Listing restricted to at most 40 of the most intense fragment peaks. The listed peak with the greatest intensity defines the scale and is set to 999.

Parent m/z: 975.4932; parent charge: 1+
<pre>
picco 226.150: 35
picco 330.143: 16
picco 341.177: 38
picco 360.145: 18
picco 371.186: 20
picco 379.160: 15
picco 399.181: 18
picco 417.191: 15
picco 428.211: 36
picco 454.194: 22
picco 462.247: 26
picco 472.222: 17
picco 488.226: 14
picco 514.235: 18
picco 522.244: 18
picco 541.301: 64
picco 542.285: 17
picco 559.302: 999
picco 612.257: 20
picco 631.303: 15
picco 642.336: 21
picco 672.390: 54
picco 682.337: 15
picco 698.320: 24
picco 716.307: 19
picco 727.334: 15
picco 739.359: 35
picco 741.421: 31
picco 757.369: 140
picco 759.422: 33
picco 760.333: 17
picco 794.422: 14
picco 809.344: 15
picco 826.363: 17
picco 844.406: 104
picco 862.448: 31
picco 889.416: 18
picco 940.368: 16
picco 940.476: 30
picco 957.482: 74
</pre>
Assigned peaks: 462.25 [y4], 559.30 [y5 +P], 672.39 [y6 +I], 759.42 [y7 +S], 417.19 [b4], 514.24 [b5 +P], 642.34 [b6 +K], 757.37 [b7 +D], 844.41 [b8 +S], 541.30 [y5-H2O], 542.29 [y5-NH3], 741.42 [y7-H2O], 399.18 [b4-H2O], 739.36 [b7-H2O], 826.36 [b8-H2O], 957.48 [parent-H2O], 226.15 [int PK], 341.18 [int PKD], 428.21 [int PKDS]
Top hit: SESIPKDSL
Match confidence: 0.99
Mods: none
Elemental formula: C41H70N10O17
Monoisotopic mass: 974.4920 Da
Mass error: -6.3 ppm
Share of listed intensity explained: 82%
Bonds covered: 7 of 8
Protein match: Poly [ADP-ribose] polymerase 1 (PARP1, P09874)
Protein positions: 25-33
Organism: Homo sapiens
Residues whose order the peaks leave open: S1-E2

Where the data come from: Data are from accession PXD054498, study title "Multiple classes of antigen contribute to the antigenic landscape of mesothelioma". Derived from Homo sapiens. Which protease was used? None; the peptides were measured undigested. Instrument for these spectra: Bruker Daltonics timsTOF series.